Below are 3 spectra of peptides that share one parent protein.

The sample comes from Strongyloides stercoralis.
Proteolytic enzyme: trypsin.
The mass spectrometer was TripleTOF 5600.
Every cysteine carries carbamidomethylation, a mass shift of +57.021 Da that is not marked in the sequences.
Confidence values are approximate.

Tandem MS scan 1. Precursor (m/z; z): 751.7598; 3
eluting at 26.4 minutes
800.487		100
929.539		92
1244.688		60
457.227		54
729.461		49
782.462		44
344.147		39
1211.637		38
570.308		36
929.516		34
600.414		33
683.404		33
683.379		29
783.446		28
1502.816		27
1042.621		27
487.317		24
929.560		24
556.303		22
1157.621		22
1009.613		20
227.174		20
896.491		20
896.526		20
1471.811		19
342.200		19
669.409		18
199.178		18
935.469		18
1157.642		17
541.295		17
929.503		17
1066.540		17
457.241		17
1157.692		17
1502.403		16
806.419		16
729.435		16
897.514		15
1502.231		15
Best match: IIDDLLVNLSDIEAEINLLK (very strong)
Peaks accounted for: a2 (199.178), b2 (227.174), b3 (342.200), IDD internal (344.147), b4 (457.227), y4 (487.317), b5 (570.308), y5 (600.414), b6 (683.404), y6 (729.461), b7 (782.462), y7-NH3 (783.446), y7 (800.487), b8 (896.526), y8 (929.539), y9 (1042.621), y10 (1157.642), b11 (1211.637), y11 (1244.688), y13 (1471.811)

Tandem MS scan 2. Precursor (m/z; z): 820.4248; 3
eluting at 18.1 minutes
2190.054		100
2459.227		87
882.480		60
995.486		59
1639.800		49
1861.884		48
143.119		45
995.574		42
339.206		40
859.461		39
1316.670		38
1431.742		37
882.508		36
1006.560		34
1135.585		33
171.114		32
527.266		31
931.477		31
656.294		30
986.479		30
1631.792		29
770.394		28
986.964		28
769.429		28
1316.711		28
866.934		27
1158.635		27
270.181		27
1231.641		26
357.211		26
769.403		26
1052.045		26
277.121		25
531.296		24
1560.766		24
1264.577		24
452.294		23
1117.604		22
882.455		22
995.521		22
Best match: GIVSIQETAEDGTYILLENTHR (very strong)
Peaks accounted for: a2 (143.119), b2 (171.114), b3 (270.181), b4-H2O (339.206), b4 (357.211), b5-H2O (452.294), y4 (527.266), y6 (769.403), y15^2 (866.934), b9-NH3 (882.455), y7 (882.480), y17-H2O^2 (986.479), y17-NH3^2 (986.964), y17^2 (995.486), y8 (995.574), y9 (1158.635), y11 (1316.711), y12 (1431.742), y13 (1560.766), y14 (1631.792), y16 (1861.884), y19 (2190.054)

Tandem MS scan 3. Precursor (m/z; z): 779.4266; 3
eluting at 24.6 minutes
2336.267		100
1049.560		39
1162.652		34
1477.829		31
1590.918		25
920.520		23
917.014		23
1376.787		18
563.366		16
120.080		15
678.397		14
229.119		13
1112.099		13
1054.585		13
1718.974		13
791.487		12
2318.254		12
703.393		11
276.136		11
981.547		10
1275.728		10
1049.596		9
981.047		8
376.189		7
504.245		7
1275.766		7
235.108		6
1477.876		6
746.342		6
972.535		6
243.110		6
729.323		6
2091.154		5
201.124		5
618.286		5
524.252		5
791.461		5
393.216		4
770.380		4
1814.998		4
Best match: IDFQNQLTTLLEEIDFIKR (very strong)
Peaks accounted for: immonium F (120.080), a2 (201.124), b2 (229.119), QN internal (243.110), FQ internal (276.136), b3 (376.189), b4 (504.245), y4 (563.366), b5 (618.286), y5 (678.397), b6-NH3 (729.323), b6 (746.342), y6 (791.487), y15^2 (917.014), y7 (920.520), y16-NH3^2 (972.535), y16^2 (981.047), y16^2+i (981.547), y8 (1049.560), y17^2 (1054.585), y18^2 (1112.099), y9 (1162.652), y10 (1275.728), y11 (1376.787), y12 (1477.829), y13 (1590.918), y14 (1718.974), y15-H2O (1814.998), y17-NH3 (2091.154), prec (2336.267)

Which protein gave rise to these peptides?
Intermediate filament protein A (A0A0K0DTC5).

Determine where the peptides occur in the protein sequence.
IIDDLLVNLSDIEAEINLLK (175-194), IDFQNQLTTLLEEIDFIKR (233-251), GIVSIQETAEDGTYILLENTHR (469-490).

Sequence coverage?
61 out of 579 residues (11%).